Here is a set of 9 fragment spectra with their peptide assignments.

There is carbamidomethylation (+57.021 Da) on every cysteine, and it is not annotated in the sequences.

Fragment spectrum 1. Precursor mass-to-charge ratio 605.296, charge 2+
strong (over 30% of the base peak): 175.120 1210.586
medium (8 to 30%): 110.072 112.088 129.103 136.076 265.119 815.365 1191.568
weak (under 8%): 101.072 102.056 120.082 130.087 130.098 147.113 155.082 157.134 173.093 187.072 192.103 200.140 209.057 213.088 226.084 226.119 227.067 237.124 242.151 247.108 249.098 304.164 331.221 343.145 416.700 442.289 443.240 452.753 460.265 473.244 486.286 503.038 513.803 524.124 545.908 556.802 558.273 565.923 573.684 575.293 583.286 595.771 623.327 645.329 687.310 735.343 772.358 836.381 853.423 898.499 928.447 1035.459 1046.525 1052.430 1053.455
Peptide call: YTIQEDERR, probability 0.99
Modified residues: none
Elemental formula: C50H80N16O19
Monoisotopic mass: 1208.5786 Da
Explained intensity: 33%
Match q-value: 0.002
From protein: RING-type domain-containing protein (Tb10.61.0560, Q387T9)
Neutral mass: 1208.577 Da
Fragment matches:
ion	m/z
y1 +R	175.120
y2 +R	331.221
y3 +E	460.265
y4 +D	575.293
y6 2+ +QE	416.700
y7 2+ +I	473.244
y8 +T	1046.525
b2 +YT	265.119
y3-NH3	443.240
y5-NH3	687.310
y6-NH3	815.365
y7-NH3	928.447
b2-H2O	247.108
a2	237.124
imm(Q)	101.072
imm(E)	102.056
imm(R-NH3)	112.088
imm(Y)	136.076

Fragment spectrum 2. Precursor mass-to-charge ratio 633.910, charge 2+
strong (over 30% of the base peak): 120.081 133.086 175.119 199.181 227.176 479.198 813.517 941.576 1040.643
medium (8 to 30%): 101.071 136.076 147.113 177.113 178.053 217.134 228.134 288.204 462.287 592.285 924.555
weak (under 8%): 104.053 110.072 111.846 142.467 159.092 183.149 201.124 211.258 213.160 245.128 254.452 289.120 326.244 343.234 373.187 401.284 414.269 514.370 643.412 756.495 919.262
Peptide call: LLVQGLEIILR, probability 0.99
Modified residues: none
Elemental formula: C59H107N15O15
Monoisotopic mass: 1265.8071 Da
Explained intensity: 64%
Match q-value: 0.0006
From protein: Paraflagellar rod protein (Tb03.5L5.480, Q580U4)
Residues: 447-457
Neutral mass: 1265.805 Da
Fragment matches:
ion	m/z
y1 +R	175.119
y2 +L	288.204
y3 +I	401.284
y4 +I	514.370
y5 +E	643.412
y6 +L	756.495
y7 +G	813.517
y8 +Q	941.576
y9 +V	1040.643
b2 +LL	227.176
b3 +V	326.244
y8-NH3	924.555
y8-H2O 2+	462.287
a2	199.181
internal LV	213.160
internal VQ	228.134
imm(Q)	101.071

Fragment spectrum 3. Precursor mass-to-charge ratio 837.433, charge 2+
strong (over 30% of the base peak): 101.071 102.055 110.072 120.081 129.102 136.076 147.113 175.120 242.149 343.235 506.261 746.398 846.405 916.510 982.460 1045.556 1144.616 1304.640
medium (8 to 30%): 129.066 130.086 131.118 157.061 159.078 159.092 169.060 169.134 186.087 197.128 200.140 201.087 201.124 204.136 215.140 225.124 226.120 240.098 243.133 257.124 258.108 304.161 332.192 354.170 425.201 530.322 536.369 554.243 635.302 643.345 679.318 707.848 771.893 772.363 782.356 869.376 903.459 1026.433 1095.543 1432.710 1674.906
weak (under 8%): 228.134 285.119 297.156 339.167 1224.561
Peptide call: IQQCVEGLSELLER, probability 0.99
Modified residues: only the fixed ones
Elemental formula: C70H120N20O25S
Monoisotopic mass: 1672.8454 Da
Explained intensity: 37%
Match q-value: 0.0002
From protein: Nucleoporin (NUP54/57), putative (Tb04.3M17.740, Q584I6)
Residues: 613-626
Neutral mass: 1672.851 Da
Fragment matches:
ion	m/z
y1 +R	175.120
y2 +E	304.161
y4 +LL	530.322
y6 +SE	746.398
y8 +GL	916.510
y9 +E	1045.556
y10 +V	1144.616
y11 +C	1304.640
y12 +Q	1432.710
b2 +IQ	242.149
y12-H2O 2+	707.848
y13-H2O 2+	771.893
y13-NH3 2+	772.363
b2-NH3	225.124
imm(Q)	101.071
imm(E)	102.055

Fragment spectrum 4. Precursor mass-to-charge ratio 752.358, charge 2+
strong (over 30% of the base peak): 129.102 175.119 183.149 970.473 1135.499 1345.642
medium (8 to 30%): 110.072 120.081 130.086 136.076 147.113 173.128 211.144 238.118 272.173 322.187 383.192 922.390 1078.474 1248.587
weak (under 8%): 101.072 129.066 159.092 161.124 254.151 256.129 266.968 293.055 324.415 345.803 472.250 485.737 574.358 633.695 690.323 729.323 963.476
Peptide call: GTPLGGVECTELDR, probability 0.90
Modified residues: only the fixed ones
Elemental formula: C61H102N18O24S
Monoisotopic mass: 1502.7035 Da
Explained intensity: 36%
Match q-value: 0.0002
From protein: Uncharacterized protein (Tb10.6k15.3580, Q38AQ1)
Residues: 98-111
Neutral mass: 1502.701 Da
Fragment matches:
ion	m/z
y1 +R	175.119
y7	922.390
y9 +GV	1078.474
y10 +G	1135.499
y11 +L	1248.587
y12 +P	1345.642
b3 +GTP	256.129
b3-H2O	238.118

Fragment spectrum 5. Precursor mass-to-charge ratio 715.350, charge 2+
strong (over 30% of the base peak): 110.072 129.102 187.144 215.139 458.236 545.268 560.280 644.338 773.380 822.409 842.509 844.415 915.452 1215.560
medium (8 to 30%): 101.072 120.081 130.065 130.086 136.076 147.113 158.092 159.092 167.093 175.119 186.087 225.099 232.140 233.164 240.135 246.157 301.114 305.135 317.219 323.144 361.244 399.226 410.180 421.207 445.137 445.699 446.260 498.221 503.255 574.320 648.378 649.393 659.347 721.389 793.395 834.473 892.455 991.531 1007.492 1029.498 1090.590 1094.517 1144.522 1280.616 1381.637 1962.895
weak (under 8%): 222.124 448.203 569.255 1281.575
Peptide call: TLADNAAEVSPEGR, probability 0.99
Modified residues: none
Elemental formula: C58H96N18O24
Monoisotopic mass: 1428.6845 Da
Explained intensity: 44%
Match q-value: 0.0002
From protein: Damage-control phosphatase ARMT1-like metal-binding domain-containing protein (Tb07.27E10.470, Q57ZG8)
Residues: 310-323
Neutral mass: 1428.685 Da
Fragment matches:
ion	m/z
y1 +R	175.119
y2 +G	232.140
y4 +PE	458.236
y5 +S	545.268
y6 +V	644.338
y7 +E	773.380
y8 +A	844.415
y9 +A	915.452
y10 +N	1029.498
y11 +D	1144.522
y12 +A	1215.560
b2 +TL	215.139
y1-NH3	158.092
b5-NH3	498.221
b6-NH3	569.255
a2	187.144
internal NA	186.087
internal ADN	301.114

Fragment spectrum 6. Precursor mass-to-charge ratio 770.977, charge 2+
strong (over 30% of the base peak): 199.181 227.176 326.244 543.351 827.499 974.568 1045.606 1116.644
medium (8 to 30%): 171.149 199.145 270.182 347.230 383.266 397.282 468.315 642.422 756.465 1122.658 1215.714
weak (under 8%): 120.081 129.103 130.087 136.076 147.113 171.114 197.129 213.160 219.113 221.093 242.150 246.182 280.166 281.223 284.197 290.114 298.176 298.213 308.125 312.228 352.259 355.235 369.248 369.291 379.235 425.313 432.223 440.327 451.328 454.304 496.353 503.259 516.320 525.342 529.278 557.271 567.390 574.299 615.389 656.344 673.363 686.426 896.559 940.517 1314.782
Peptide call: LLVVAAFANVPVTVK, probability 0.99
Modified residues: none
Elemental formula: C74H125N17O18
Monoisotopic mass: 1539.9389 Da
Explained intensity: 81%
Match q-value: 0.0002
Neutral mass: 1539.939 Da
Fragment matches:
ion	m/z
y1 +K	147.113
y2 +V	246.182
y3 +T	347.230
y5 +PV	543.351
y6 +V	642.422
y7 +N	756.465
y8 +A	827.499
y9 +F	974.568
y10 +A	1045.606
y11 +A	1116.644
y12 +V	1215.714
y13 +V	1314.782
b2 +LL	227.176
b3 +V	326.244
b4 +V	425.313
b5 +A	496.353
b6 +A	567.390
y1-H2O	129.103
y1-NH3	130.087
y5-H2O	525.342
a2	199.181
internal VA	171.114
internal VV-CO	171.149
internal VP	197.129
internal VV	199.145
internal LV	213.160
internal AF	219.113
internal VAA	242.150
internal VVA	270.182
internal PVT-H2O	280.166
internal PVT	298.176
internal LVV	312.228
internal LVVA	383.266
internal FANV	432.223
imm(F)	120.081

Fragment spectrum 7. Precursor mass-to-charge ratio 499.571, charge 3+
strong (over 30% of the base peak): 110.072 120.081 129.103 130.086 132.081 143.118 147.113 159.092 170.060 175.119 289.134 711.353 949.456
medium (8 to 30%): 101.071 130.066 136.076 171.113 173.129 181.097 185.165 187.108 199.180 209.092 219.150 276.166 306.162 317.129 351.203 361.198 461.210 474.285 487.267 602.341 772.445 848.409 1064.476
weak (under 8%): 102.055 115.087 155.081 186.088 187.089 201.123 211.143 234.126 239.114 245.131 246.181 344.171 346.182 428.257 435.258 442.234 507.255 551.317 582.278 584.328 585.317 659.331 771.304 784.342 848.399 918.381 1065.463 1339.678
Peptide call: WFVDTHCSAFVK, probability 0.99
Modified residues: only the fixed ones
Elemental formula: C70H97N17O18S
Monoisotopic mass: 1495.6918 Da
Explained intensity: 45%
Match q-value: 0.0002
Neutral mass: 1495.691 Da
Fragment matches:
ion	m/z
y1 +K	147.113
y2 +V	246.181
y5 +SAF	551.317
y5 2+	276.166
y6 +C	711.353
y7 +H	848.409
y8 +T	949.456
y9 +D	1064.476
y10 2+ +V	582.278
y1-H2O	129.103
y1-NH3	130.086
a2	306.162
imm(H)	110.072
imm(F)	120.081
imm(W)	159.092

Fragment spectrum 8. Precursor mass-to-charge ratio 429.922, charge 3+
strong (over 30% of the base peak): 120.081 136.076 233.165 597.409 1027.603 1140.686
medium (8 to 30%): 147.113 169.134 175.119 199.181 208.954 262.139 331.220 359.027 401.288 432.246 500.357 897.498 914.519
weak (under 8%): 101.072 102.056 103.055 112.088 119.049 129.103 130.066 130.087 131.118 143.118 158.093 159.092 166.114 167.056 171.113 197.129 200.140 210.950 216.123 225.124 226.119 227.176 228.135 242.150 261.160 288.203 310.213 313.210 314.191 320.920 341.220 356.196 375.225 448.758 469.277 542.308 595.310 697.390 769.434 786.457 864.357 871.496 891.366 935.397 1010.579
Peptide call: FLLQNLIDRR, probability 0.99
Modified residues: none
Elemental formula: C58H98N18O15
Monoisotopic mass: 1286.7459 Da
Explained intensity: 59%
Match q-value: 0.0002
From protein: MIF4G domain-containing protein (Tb11.01.2330, Q383M3)
Residues: 289-298
Neutral mass: 1286.744 Da
Fragment matches:
ion	m/z
y1 +R	175.119
y2 +R	331.220
y2 2+	166.114
y6	786.457
y7 +Q	914.519
y8 +L	1027.603
y9 +L	1140.686
b2 +FL	261.160
y1-NH3	158.093
y2-H2O	313.210
y2-NH3	314.191
y4-NH3	542.308
y6-NH3	769.434
y7-NH3	897.498
y7-H2O 2+	448.758
y8-NH3	1010.579
a2	233.165
internal LL-CO	199.181
internal NL-CO	200.140
internal LL	227.176
internal NL	228.135
internal LQ	242.150
internal NLI	341.220
internal LQN	356.196
internal LLQN	469.277
imm(Q)	101.072
imm(R-NH3)	112.088
imm(F)	120.081

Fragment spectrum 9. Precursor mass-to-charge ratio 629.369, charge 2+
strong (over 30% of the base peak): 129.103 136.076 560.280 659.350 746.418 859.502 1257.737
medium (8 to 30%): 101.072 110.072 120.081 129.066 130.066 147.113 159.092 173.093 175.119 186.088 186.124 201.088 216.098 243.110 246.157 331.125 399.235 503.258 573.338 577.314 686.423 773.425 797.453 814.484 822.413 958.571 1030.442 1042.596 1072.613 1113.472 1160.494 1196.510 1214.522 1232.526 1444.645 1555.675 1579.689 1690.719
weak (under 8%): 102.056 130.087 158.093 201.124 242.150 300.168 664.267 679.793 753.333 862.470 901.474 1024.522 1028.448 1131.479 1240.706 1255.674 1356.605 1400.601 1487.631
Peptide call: GKNVISAVLNSR, probability 0.90
Modified residues: none
Elemental formula: C53H96N18O17
Monoisotopic mass: 1256.7201 Da
Explained intensity: 23%
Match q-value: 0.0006
From protein: MSP domain-containing protein (Tb11.01.4810, Q382L3)
Residues: 162-173
Neutral mass: 1256.723 Da
Fragment matches:
ion	m/z
y1 +R	175.119
y7	746.418
y8 +I	859.502
y9 +V	958.571
y10 +N	1072.613
b2 +GK	186.124
b3 +N	300.168
b4 +V	399.235
y1-NH3	158.093
prec	1257.737

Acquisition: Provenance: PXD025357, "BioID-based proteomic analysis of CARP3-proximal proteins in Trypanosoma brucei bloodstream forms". The biological source of the sample is Trypanosoma brucei. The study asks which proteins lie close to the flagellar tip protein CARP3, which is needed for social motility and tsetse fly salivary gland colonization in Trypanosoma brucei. The digesting enzyme was trypsin. The data come from Q Exactive. Where isotope peaks gave a fragment's charge, it was converted to its singly charged m/z.